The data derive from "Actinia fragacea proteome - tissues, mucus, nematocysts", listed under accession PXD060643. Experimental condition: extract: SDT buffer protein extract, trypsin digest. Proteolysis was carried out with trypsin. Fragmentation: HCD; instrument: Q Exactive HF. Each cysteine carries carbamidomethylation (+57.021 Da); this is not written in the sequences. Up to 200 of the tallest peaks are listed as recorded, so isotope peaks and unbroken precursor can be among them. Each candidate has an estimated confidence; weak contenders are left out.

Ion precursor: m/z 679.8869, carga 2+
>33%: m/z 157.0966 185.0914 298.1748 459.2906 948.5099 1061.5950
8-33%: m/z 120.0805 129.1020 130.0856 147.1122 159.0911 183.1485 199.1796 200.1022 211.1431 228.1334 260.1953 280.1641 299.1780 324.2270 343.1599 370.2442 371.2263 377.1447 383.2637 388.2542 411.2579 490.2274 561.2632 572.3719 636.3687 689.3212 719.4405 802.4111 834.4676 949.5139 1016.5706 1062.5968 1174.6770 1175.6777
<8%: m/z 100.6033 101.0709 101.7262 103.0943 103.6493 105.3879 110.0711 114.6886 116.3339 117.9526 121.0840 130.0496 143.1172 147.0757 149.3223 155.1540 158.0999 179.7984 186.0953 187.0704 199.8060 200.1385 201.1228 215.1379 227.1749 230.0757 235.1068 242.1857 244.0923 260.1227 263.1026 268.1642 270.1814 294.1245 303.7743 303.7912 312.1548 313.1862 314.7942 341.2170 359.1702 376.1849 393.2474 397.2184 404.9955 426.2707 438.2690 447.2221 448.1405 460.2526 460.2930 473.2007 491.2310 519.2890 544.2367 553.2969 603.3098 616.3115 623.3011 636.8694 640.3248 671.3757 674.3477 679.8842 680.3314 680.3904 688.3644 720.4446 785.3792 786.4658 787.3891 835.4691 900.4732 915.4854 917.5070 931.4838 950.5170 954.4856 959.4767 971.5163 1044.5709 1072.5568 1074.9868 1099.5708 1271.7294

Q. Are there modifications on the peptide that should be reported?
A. No, none to report.

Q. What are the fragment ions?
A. 147.11 is y_1 +K, 260.20 is y_2 +I, 388.25 is y_3 +Q, 459.29 is y_4 +A, 572.37 is y_5 +L, 719.44 is y_6 +F, 834.47 is y_7 +D, 948.51 is y_8 +N, 1061.60 is y_9 +L, 1174.68 is y_10 +L, 1271.73 is y_11 +P, 636.37 is y_11^2, 185.09 is b_2 +SP, 298.17 is b_3 +L, 411.26 is b_4 +L, 640.32 is b_6 +ND, 787.39 is b_7 +F, 900.47 is b_8 +L, 971.52 is b_9 +A, 1099.57 is b_10 +Q, 129.10 is y_1-H2O, 130.09 is y_1-NH3, 242.19 is y_2-H2O, 370.24 is y_3-H2O, 371.23 is y_3-NH3, 931.48 is y_8-NH3, 1044.57 is y_9-NH3, 280.16 is b_3-H2O, 393.25 is b_4-H2O, 623.30 is b_6-NH3, 954.49 is b_9-NH3, 157.10 is a_2, 270.18 is a_3, 383.26 is a_4, 671.38 is precursor-NH3^2, 679.88 is precursor^2, 183.15 is int(PL-CO), 199.18 is int(LL-CO), 200.10 is int(AQ), 200.14 is int(LN-CO), 211.14 is int(PL), 227.17 is int(LL), 228.13 is int(LN), 230.08 is int(ND), 235.11 is int(DF-CO), 263.10 is int(DF), 313.19 is int(LAQ), 324.23 is int(PLL), 341.22 is int(LLN), 343.16 is int(LND), 376.18 is int(DFL), 377.14 is int(NDF), 426.27 is int(LAQI), 438.27 is int(PLLN), 447.22 is int(DFLA), 460.25 is int(FLAQ), 490.23 is int(LNDF), 553.30 is int(PLLND), 101.07 is imm Q, 120.08 is imm F, 121.08 is imm F M+1, 158.10 is a_2 M+1, 186.10 is b_2 M+1, 299.18 is b_3 M+1, 460.29 is y_4 M+1, 491.23 is int(LNDF) M+1, 636.87 is y_11^2 M+1, 680.39 is precursor^2 M+1, 720.44 is y_6 M+1, 835.47 is y_7 M+1, 949.51 is y_8 M+1, 950.52 is y_8 M+2, 1062.60 is y_9 M+1, 1175.68 is y_10 M+1

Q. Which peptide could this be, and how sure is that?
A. {"SPLLNDFLAQIK": "99%"}